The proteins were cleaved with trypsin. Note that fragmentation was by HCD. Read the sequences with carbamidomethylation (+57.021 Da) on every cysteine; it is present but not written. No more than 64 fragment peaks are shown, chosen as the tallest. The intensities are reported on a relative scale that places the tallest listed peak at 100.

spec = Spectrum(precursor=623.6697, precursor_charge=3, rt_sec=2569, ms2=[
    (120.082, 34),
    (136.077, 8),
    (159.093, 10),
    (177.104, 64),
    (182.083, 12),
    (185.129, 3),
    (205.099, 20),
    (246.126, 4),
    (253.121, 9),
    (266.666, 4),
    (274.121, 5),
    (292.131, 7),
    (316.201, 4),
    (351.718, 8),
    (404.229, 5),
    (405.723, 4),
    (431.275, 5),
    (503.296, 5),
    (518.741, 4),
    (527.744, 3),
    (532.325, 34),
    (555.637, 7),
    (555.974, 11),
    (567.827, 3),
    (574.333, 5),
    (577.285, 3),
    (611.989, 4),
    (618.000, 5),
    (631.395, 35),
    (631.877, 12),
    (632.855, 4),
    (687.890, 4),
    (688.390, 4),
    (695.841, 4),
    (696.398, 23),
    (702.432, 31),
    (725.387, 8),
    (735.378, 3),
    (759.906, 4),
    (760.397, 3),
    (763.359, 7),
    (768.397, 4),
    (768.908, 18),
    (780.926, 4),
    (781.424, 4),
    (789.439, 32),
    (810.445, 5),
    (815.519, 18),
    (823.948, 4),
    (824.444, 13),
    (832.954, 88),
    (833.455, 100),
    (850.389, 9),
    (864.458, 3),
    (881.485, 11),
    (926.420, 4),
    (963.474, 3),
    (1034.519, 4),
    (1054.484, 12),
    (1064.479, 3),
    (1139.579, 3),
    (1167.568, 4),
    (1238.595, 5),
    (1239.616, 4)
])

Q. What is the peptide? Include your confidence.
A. GFSWERYQLAVTQRK, almost certain, 99%

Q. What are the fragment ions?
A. 431.275 y3, 532.325 y4, 266.666 y4++, 631.395 y5, 316.201 y5++, 702.432 y6, 351.718 y6++, 815.519 y7, 631.877 y10++, 696.398 y11++, 789.439 y12++, 832.954 y13++, 555.637 y13+++, 205.099 b2, 292.131 b3, 763.359 b6, 926.420 b7, 1054.484 b8, 527.744 b8++, 1167.568 b9, 1238.595 b10, 687.890 y11-NH3++, 780.926 y12-NH3++, 823.948 y13-H2O++, 824.444 y13-NH3++, 274.121 b3-H2O, 518.741 b8-H2O++, 177.104 a2, 1139.579 a9, 185.129 internal LA, 120.082 immonium F, 136.077 immonium Y, 159.093 immonium W, 555.974 y13+++ M+1, 688.390 y11-NH3++ M+1, 781.424 y12-NH3++ M+1, 833.455 y13++ M+1